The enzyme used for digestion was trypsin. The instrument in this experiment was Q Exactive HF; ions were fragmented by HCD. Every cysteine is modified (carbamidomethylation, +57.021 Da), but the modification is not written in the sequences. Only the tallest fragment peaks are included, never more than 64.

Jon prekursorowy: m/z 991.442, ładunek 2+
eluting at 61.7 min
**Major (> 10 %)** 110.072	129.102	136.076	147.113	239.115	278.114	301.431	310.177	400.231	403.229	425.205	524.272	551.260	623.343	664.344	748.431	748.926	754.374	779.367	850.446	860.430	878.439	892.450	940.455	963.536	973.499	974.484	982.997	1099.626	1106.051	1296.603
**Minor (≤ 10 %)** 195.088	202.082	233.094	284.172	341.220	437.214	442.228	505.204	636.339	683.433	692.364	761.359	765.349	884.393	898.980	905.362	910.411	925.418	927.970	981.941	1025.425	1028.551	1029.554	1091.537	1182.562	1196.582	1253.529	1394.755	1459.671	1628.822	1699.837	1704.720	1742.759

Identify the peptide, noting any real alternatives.
YNSGTYNNQWMVVDYK [firm, 99%]

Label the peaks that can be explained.
y1-H2O 129.102
Imm-Y 136.076
y1 147.113
b2 278.114
y2 310.177
y3 425.205
b5-H2O 505.204
y4 524.272
y5 623.343
y7 940.455
y9 1182.562
y10 1296.603
y11 1459.671

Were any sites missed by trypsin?
No.

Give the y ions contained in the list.
y1, y2, y3, y4, y5, y7, y9, y10 and y11.

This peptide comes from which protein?
Phospholipase B-like (plbd2, A2RV19), residues 329 to 344.

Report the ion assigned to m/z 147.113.
At m/z 147.113 the ion is y1, which denotes the last residue (K), charge 1+.